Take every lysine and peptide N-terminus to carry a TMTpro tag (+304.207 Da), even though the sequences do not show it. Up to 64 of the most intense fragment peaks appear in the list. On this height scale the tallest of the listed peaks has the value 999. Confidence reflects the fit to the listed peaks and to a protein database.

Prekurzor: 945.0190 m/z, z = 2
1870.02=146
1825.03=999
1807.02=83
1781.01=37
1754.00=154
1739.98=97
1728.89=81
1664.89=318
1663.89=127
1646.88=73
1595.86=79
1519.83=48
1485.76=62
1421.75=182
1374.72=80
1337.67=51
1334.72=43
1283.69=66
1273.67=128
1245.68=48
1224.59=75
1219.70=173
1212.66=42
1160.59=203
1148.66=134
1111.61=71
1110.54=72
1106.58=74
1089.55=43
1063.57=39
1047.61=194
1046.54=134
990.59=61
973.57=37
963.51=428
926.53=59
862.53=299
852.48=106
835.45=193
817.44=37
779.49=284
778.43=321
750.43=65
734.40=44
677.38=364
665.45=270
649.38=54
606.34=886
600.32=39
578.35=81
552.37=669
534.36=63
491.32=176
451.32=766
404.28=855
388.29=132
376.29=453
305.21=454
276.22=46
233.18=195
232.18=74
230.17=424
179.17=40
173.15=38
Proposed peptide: VSDATGQM[Oxidation]NLTK, 99%
Mods: oxidation on M8 | Chemical formula: C67[13C]14H139N17[15N]4O27S | Calculated monoisotopic mass: 1888.0221 Da | Precursor mass error: +0.7 ppm | Explained intensity: 70% | Backbone bonds with an ion: 11 of 11 | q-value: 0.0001 | Protein match: Macrophage-capping protein (Capg, P24452) | Residues: 258-269 | Neutral mass: 1888.023 Da | Order not fixed by the main ion series: none
Interpreted peaks: 305.21 -> cleaved tag, 376.29 -> a1, 404.28 -> b1, 451.32 -> y1, 491.32 -> b2, 534.36 -> y2-H2O, 552.37 -> y2, 578.35 -> a3, 606.34 -> b3, 649.38 -> a4, 665.45 -> y3, 677.38 -> b4, 750.43 -> a5, 778.43 -> b5, 779.49 -> y4, 817.44 -> b6-H2O, 835.45 -> b6, 862.53 -> y5-CH4SO, 926.53 -> y5, 963.51 -> b7, 990.59 -> y6-CH4SO, 1046.54 -> b8-CH4SO, 1047.61 -> y7-CH4SO, 1110.54 -> b8, 1111.61 -> y7, 1148.66 -> y8-CH4SO, 1160.59 -> b9-CH4SO, 1212.66 -> y8, 1219.70 -> y9-CH4SO, 1224.59 -> b9, 1273.67 -> b10-CH4SO, 1283.69 -> y9, 1334.72 -> y10-CH4SO, 1337.67 -> b10, 1374.72 -> b11-CH4SO, 1421.75 -> y11-CH4SO, 1485.76 -> y11

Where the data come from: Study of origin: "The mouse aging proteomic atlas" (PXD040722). organism=Mus musculus. The sample: strain: C57BL/6J; genotype: wild type; mixed in run: ages 6, 15, 24 and 30 months. Protein digestion was performed with trypsin. Spectra were acquired on Orbitrap Fusion Lumos.